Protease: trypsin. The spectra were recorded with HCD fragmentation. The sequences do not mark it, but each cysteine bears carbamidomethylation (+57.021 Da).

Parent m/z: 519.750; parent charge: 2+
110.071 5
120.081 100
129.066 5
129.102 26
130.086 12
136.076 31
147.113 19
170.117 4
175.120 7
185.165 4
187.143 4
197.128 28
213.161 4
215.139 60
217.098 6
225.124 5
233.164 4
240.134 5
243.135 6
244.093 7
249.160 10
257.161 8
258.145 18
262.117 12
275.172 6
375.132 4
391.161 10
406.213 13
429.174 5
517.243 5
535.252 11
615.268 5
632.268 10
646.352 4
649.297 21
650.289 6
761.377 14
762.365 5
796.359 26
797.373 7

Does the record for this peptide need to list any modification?
None.

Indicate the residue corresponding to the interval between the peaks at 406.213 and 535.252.
The match is glutamate (E): gap 129.039, residue mass 129.043.

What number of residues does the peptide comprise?
Number of residues: 8.

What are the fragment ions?
120.081 is Imm-F, 215.139 is a2, 796.359 is y6, 129.102 is y1-H2O, 649.297 is y5, 147.113 is y1, 258.145 is y2-NH3, 406.213 is y3, 262.117 is int(FN), 130.086 is y1-NH3, 535.252 is y4, 391.161 is int(FNE), 632.268 is y5-NH3, 257.161 is y2-H2O, 244.093 is int(NE), 243.135 is b2, 275.172 is y2, 517.243 is y4-H2O, 225.124 is b2-H2O, 615.268 is b5-H2O, 375.132 is int(NEM)

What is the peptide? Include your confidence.
ELFNEMQK (prob. 99%)